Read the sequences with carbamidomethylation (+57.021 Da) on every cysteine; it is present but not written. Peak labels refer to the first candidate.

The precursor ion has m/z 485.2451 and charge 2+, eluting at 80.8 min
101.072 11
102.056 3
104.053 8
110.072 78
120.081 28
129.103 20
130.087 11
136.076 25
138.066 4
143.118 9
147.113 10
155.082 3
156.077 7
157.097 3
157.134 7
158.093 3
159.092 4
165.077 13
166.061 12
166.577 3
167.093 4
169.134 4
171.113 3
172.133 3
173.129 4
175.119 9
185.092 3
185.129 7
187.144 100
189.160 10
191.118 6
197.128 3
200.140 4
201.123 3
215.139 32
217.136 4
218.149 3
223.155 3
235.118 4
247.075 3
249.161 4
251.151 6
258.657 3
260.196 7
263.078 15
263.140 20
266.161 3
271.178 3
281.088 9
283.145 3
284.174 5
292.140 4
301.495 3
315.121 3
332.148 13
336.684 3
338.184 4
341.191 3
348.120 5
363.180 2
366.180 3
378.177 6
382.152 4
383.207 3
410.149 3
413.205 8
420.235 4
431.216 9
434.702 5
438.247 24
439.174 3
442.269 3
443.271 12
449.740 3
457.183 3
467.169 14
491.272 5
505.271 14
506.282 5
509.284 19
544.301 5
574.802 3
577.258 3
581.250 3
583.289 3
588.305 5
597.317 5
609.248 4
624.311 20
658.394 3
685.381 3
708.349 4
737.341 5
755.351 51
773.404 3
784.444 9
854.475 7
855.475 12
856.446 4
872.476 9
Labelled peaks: y1+ +K 147.11; y2+ +H 284.17; y3+ +G 341.19; y4+ +P 438.25; y5+ +A 509.28; y6+ +D 624.31; y7+ +M 755.35; y7++ 378.18; b2+ +TL 215.14; y1-H2O+ 129.10; y1-NH3+ 130.09; y2-H2O+ 266.16; y4-H2O+ 420.24; y7-H2O+ 737.34; b2-H2O+ 197.13; a2+ 187.14; internal-PG 155.08; internal-MD 247.08; internal-PGH 292.14; internal-APGH 363.18; imm M 104.05; imm H 110.07
Best match: TLMDAPGHK (99%)
Modifications: none; Theoretical neutral mass: 968.4750 Da; Precursor error: +0.7 ppm; Precursor neutral mass: 968.476 Da

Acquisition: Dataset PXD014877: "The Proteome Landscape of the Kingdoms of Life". Sample conditions: organism: Gallus gallus; fraction: high-pH fraction 7. The protease here was trypsin. Recorded with HCD fragmentation (instrument: Q Exactive).